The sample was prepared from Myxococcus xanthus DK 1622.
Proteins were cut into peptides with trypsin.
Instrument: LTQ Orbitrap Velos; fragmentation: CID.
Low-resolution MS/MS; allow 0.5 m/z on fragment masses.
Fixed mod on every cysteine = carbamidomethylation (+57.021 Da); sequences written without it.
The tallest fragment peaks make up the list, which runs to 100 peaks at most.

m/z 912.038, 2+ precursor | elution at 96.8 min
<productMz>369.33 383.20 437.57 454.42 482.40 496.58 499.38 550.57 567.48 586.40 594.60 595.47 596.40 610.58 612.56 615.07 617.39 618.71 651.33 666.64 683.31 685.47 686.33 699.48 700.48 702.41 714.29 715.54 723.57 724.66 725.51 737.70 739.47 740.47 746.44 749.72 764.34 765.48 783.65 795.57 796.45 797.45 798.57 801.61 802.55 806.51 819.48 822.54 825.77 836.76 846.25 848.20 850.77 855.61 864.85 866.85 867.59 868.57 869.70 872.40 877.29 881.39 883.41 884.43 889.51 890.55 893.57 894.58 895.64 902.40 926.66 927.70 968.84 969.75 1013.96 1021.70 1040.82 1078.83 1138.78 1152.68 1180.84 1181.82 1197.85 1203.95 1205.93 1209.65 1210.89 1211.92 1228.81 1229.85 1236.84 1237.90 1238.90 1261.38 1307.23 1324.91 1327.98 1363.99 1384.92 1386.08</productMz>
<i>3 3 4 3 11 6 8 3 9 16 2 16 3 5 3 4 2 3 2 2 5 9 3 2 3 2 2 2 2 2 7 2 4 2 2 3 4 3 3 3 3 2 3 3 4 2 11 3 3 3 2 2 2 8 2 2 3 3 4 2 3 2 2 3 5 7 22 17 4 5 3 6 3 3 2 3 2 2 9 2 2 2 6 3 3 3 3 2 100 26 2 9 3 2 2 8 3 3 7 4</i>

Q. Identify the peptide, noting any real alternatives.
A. VLLLGVPFEGIVSPVQR
Confidence: confident
Alternatives: none in contention

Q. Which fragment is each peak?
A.
y4-NH3 482.40
b5 496.58
y4 499.38
a6 567.48
y5 586.40
b6 595.47
b6 isotope 596.40
y6 685.47
y6 isotope 686.33
y7 798.57
y8 855.61
b11 1138.78
y11 1228.81
y11 isotope 1229.85
b12 1237.90
b12 isotope 1238.90
b13 1324.91
y13 1384.92
y13 isotope 1386.08

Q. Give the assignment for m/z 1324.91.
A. m/z 1324.91, ion b13, the first 13 residues (VLLLGVPFEGIVS), charge 1+.

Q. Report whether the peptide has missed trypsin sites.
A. No site was missed.